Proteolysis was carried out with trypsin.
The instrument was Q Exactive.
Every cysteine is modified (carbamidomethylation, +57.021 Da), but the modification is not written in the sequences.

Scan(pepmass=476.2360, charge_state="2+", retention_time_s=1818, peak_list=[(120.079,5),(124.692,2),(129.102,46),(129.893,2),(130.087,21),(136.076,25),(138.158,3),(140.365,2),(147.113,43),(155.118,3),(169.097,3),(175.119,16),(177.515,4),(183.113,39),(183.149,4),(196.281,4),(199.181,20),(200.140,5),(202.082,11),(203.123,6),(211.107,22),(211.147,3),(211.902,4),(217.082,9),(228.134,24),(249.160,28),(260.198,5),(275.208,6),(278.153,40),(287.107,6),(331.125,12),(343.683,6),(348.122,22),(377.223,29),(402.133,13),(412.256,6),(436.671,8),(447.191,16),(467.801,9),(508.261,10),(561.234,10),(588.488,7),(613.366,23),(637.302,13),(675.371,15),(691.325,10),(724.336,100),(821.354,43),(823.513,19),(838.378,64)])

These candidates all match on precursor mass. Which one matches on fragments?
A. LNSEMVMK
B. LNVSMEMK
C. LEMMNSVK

Pick A, LNSEMVMK. b and y ions that find a matching peak: 8 for A, 5 for B and 2 for C.

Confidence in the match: 0.99
Matched peaks:
  147.113 y(1) +K
  278.153 y(2) +M
  377.223 y(3) +V
  508.261 y(4) +M
  637.302 y(5) +E
  724.336 y(6) +S
  838.378 y(7) +N
  228.134 b(2) +LN
  129.102 y(1)-H2O
  130.087 y(1)-NH3
  821.354 y(7)-NH3
  211.107 b(2)-NH3
  200.140 a(2)
  202.082 internal NS
  217.082 internal SE
  331.125 internal NSE
  348.122 internal SEM
  447.191 internal SEMV